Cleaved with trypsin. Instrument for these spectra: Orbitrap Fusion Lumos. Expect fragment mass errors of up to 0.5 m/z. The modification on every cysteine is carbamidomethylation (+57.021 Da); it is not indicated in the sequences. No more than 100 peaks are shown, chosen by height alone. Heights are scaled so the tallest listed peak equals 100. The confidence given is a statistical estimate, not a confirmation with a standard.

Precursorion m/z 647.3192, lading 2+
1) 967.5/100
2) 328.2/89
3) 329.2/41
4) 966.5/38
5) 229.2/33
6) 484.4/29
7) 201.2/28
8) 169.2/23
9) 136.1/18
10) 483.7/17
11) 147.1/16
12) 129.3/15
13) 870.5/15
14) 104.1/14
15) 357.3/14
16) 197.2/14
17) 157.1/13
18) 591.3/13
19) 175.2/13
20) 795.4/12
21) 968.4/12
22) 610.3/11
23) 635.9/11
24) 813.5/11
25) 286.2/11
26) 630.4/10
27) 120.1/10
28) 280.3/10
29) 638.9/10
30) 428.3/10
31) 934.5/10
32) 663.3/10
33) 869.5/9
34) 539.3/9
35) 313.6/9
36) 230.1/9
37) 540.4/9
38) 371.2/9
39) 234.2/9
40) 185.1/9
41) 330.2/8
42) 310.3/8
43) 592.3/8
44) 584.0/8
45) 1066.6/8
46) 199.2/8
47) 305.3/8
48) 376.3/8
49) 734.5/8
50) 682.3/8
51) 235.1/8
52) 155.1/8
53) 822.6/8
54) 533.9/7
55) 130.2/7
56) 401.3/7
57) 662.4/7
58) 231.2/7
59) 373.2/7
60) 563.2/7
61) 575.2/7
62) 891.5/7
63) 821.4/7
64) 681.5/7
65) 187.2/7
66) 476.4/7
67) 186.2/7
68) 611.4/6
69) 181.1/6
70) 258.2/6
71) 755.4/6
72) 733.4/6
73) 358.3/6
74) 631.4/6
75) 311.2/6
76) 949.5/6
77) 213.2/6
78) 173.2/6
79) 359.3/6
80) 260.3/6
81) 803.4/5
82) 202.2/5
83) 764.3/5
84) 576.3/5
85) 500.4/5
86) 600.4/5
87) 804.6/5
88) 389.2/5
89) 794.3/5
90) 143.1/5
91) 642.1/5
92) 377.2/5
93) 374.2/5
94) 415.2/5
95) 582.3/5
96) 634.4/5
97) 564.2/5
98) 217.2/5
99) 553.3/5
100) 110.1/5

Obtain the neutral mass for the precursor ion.
Computed: 1292.624 Da. Method: (m/z − 1.00728) × 2.

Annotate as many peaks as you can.
328.2: b3, 966.5: y10, 229.2: b2, 201.2: a2, 136.1: imm. Y, 483.7: y10^2, 147.1: y1, 795.4: y8-17, 610.3: y6, 869.5: y9, 539.3: y5, 234.2: y2, 305.3: y3, 376.3: y4, 681.5: y7, 755.4: b8, 949.5: y10-17, 794.3: y8-18, 217.2: y2-17

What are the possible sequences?
1. MPVPGMAAYAASK (confidence 0.99)